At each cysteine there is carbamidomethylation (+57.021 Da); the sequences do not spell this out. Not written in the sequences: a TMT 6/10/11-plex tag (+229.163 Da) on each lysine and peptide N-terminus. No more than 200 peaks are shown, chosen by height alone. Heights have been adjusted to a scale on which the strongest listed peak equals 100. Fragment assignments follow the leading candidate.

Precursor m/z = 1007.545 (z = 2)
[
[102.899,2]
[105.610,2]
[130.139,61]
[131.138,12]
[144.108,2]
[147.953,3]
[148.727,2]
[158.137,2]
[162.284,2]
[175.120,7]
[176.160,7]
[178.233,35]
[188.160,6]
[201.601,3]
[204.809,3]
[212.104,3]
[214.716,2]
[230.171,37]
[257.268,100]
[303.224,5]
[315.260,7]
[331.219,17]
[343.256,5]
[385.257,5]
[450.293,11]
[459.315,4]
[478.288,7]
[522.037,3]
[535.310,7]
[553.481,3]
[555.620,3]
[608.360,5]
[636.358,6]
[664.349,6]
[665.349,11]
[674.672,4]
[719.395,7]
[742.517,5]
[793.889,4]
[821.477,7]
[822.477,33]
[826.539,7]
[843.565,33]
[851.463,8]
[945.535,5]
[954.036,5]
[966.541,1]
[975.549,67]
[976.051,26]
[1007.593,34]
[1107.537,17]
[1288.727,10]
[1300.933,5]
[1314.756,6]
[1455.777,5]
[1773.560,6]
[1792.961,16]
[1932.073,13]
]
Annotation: 175.120: y1; 385.257: y3; 742.517: y4; 843.565: y5; 331.219: b1; 478.288: b2; 535.310: b3; 636.358: b4; 826.539: y5-NH3; 719.395: b5-CH4SO; 1107.537: b8-CH4SO; 303.224: a1; 450.293: a2; 608.360: a4; 975.549: precursor-CH4SO++; 230.171: intact tag; 130.139: reporter ion; 131.138: reporter ion; 976.051: precursor-CH4SO++ 13C
Sequence: TFGTM(ox)WSDTKPIR [very high, 99%]
Modifications: oxidation on M5; Theoretical neutral mass: 2013.0759 Da; Bonds covered: 8 of 12; Protein match: Extracellular metalloprotease (mpr, P39790); Residues: 237-249; Species: Bacillus subtilis; Precursor neutral mass: 2013.075 Da; Order not fixed by the main ion series: M5-D8, P11-I12

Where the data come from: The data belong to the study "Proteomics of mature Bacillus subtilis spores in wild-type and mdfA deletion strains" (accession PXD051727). The sample is from Bacillus subtilis PY79. The sample: strain: PY79; material: mature spores; extract: high pH reversed-phase peptide fraction; fraction: 7. The enzyme used for digestion was trypsin. Instrument of acquisition: Orbitrap Fusion.